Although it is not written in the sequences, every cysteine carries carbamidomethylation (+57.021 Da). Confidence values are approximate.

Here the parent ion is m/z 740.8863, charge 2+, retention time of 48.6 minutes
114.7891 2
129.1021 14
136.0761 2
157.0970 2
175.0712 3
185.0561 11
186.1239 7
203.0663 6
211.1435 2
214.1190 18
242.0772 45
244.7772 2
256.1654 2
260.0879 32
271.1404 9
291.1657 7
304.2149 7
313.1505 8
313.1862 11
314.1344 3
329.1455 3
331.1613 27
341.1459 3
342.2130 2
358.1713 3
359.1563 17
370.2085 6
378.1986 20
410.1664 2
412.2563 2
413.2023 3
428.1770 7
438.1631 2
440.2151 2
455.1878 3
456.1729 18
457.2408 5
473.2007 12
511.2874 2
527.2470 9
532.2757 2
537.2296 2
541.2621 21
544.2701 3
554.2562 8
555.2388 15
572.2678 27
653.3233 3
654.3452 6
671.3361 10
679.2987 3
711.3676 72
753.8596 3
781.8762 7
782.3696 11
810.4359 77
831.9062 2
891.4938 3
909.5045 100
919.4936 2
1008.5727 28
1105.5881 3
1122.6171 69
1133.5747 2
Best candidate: DSGVNVVVGLYSGSK
Confidence: high, 99%
Lower-ranked matches: none
Modified residues: none
Formula: C64H105N17O23
Matched intensity: 88%
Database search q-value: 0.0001
From protein: Ketol-acid reductoisomerase (NADP(+)) (ilvC, P29107)
Position in protein: 38-52
Taxon: Synechocystis sp.
Observed mass: 1479.758 Da
Order taken from the database: D1-S2, G13-K15
Assigned peaks: {"129.1021": "y(1)-H2O", "136.0761": "immonium Y", "157.0970": "internal GV", "175.0712": "a(2)", "185.0561": "b(2)-H2O", "186.1239": "internal VN-CO", "203.0663": "b(2)", "214.1190": "internal VN", "242.0772": "b(3)-H2O", "256.1654": "internal VVG", "260.0879": "b(3)", "271.1404": "internal GVN", "291.1657": "y(3)", "313.1862": "internal VNV", "331.1613": "a(4)", "341.1459": "b(4)-H2O", "358.1713": "internal SGVN", "359.1563": "b(4)", "370.2085": "internal GVNV", "378.1986": "y(4)", "412.2563": "internal VNVV", "455.1878": "b(5)-H2O", "456.1729": "b(5)-NH3", "473.2007": "b(5)", "541.2621": "y(5)", "544.2701": "a(6)", "554.2562": "b(6)-H2O", "555.2388": "b(6)-NH3", "572.2678": "b(6)", "653.3233": "b(7)-H2O", "654.3452": "y(6)", "671.3361": "b(7)", "711.3676": "y(7)", "810.4359": "y(8)", "891.4938": "y(9)-H2O", "909.5045": "y(9)", "1008.5727": "y(10)", "1105.5881": "y(11)-NH3", "1122.6171": "y(11)"}

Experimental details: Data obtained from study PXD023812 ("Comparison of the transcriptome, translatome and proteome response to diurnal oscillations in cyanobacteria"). Sample from Synechocystis sp. PCC 6803 substr. GT-I. Experimental condition: strain: PCC 6803 substrain GT-I; material: cells; medium: BG-11; setting: turbidostat photobioreactor, artificial day-night light regime, 7% CO2. Protein digestion was performed with trypsin. The measurements used Q Exactive HF as the mass spectrometer and HCD for fragmentation.